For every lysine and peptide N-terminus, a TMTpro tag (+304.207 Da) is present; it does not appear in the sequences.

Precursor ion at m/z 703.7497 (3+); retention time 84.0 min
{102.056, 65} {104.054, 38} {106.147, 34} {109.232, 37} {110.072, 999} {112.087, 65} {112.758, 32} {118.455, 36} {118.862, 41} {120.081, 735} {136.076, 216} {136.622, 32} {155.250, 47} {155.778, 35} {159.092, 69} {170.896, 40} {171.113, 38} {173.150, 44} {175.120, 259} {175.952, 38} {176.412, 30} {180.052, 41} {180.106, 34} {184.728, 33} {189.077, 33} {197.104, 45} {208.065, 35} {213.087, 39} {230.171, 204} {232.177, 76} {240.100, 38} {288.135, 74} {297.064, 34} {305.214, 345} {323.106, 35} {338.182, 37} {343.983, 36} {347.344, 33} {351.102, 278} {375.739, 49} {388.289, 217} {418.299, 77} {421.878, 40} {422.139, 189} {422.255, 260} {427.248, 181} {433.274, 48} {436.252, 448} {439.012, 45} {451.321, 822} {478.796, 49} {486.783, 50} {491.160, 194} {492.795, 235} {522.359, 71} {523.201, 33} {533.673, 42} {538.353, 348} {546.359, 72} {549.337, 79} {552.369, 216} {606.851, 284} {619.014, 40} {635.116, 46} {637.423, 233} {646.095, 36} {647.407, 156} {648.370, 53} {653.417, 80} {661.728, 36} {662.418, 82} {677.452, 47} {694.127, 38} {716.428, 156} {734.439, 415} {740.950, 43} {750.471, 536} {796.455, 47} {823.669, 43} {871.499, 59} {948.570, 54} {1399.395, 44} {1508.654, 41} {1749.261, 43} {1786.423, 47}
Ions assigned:
m/z 451.321: y1
m/z 538.353: y2
m/z 637.423: y3
m/z 433.274: b1
m/z 546.359: b2
m/z 647.407: b3
m/z 734.439: b4
m/z 871.499: b5
m/z 436.252: b5(2+)
m/z 492.795: b6(2+)
m/z 549.337: b7(2+)
m/z 606.851: b8(2+)
m/z 948.570: y6-CH4SO
m/z 716.428: b4-H2O
m/z 427.248: b5-H2O(2+)
m/z 338.182: internal SHL
m/z 104.054: immonium M
m/z 110.072: immonium H
m/z 305.214: intact tag
Proposed peptide: QITSHLLDM[Oxidation]LVSK (very high, 99%)
Mods: oxidation on M9; Elemental formula: C81[13C]14H163N19[15N]4O27S; Intensity explained: 46%; Bond coverage: 11 of 12; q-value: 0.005; Taxon: Mus musculus

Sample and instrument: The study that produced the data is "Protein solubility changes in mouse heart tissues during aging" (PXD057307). The sample comes from Mus musculus. The study examines how protein solubility changes in mouse heart tissue with aging, profiling soluble and insoluble protein fractions. Samples from different ages were labeled with 18-plex TMT, pooled and fractionated, so each run holds all conditions. Conditions of this sample: material: heart tissue; fraction: 40. Proteins were cut into peptides with trypsin. Tandem mass spectra were obtained on Q Exactive HF by means of HCD fragmentation.